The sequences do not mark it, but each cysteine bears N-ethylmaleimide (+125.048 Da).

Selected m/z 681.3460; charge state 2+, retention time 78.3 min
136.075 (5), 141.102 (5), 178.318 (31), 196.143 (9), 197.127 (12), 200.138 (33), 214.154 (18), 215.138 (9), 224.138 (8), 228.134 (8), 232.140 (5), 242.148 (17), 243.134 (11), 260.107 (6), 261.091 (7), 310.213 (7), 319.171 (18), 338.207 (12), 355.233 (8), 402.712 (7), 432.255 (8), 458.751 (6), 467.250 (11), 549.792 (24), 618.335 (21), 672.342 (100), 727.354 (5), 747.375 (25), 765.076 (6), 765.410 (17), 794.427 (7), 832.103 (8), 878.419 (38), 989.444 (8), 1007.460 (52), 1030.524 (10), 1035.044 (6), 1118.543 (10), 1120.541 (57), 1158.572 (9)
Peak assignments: 232.140 y2 | 319.171 y3 | 432.255 y4 | 618.335 y5 | 747.375 y6 | 878.419 y7 | 1007.460 y8 | 1120.541 y9 | 242.148 b2 | 355.233 b3 | 989.444 y8-H2O | 224.138 b2-H2O | 338.207 b3-NH3 | 467.250 b4-NH3 | 214.154 a2 | 672.342 parent-H2O++ | 215.138 internal-IE-CO | 243.134 internal-IE | 261.091 internal-EM
Sequences that fit:
1. QLIEMEWLSGR 99%
Molecular formula: C60H96N16O18S
Error: -2.5 ppm
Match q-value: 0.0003
Order taken from the database: Q1-L2, G10-R11

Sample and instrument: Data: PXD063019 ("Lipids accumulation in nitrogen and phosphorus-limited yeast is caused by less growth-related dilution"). The study covers Yarrowia lipolytica and Rhodotorula toruloides. Protease for the digest: trypsin. Frag. method: HCD.